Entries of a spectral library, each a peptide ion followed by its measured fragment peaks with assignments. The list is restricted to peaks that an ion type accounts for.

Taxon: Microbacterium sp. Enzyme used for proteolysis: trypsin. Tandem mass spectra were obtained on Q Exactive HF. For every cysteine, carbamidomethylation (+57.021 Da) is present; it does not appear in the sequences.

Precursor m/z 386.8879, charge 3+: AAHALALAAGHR
86.0968	999	imm. L/I
110.0713	367	imm. H
115.0867	127	a_2
157.1338	102	internal AL-CO
175.1191	323	y_1
185.1036	48	y_3(2+)
185.1284	82	internal AL
209.1034	97	internal AH
220.6218	92	y_4(2+)
256.1660	41	internal ALA
280.1404	141	b_3
312.1782	86	y_2
351.1764	204	b_4
369.1997	399	y_3
440.2357	589	y_4
464.2616	200	b_5
507.3028	83	a_6
511.2728	485	y_5
535.2983	473	b_6
648.3815	116	b_7
Posterior probability: 0.99

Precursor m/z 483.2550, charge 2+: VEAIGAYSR
72.0812	685	imm. V
86.0970	226	imm. L/I
102.0555	71	imm. E
175.1190	172	y_1
201.1232	870	a_2
229.1178	999	b_2
300.1548	417	b_3
425.2148	56	y_3
553.2720	848	y_5
666.3525	301	y_6
737.3920	824	y_7
Posterior probability: 0.99